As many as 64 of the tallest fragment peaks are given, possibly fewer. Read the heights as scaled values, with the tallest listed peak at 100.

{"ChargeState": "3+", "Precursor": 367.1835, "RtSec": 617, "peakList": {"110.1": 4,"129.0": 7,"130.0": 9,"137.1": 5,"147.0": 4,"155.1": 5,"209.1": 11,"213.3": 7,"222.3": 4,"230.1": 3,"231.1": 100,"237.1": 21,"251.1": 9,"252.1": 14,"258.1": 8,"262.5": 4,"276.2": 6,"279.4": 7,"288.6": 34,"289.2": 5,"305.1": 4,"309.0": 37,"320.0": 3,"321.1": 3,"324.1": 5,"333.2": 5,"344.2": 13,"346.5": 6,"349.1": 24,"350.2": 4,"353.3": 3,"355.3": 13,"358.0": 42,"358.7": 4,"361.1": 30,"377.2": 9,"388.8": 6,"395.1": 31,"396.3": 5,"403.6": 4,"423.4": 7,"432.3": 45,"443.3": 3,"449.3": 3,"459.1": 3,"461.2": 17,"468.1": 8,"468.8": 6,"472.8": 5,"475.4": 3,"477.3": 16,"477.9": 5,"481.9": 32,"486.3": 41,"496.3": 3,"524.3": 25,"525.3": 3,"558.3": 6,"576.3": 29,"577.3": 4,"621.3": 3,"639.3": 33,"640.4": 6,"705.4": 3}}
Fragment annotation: y1 +K 147.0, y2 +E 276.2, y4 +GK 461.2, y4++ 231.1, y5 +D 576.3, y6 +E 705.4, y6++ 353.3, y7++ +A 388.8, y8++ +S 432.3, y9++ +V 481.9, b2 +HV 237.1, b3 +S 324.1, b4 +A 395.1, b5 +E 524.3, b6 +D 639.3, b7++ +G 349.1, b9++ +KE 477.3, y2-H2O 258.1, y6-H2O++ 344.2, b4-H2O 377.2, a2 209.1, y5++ or y8+++ 288.6, precursor-H2O+++ 361.1, b4 isotope 396.3, b5 isotope 525.3, y5 isotope 577.3, b6 isotope 640.4
Best candidate: HVSAEDGKEK (secure, 99%)
Mods: none
Mass error: -1.7 ppm
Explained intensity: 63%
Organism: Staphylococcus aureus
Order not fixed by the main ion series: none

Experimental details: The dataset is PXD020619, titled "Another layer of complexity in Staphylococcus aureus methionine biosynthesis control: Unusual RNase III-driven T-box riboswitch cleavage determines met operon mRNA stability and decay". This sample is of Staphylococcus aureus subsp. aureus str. Newman origin. The peptides result from digestion with trypsin. Peptides were fragmented with CID. The fragment scans are low resolution (about ±0.5 m/z).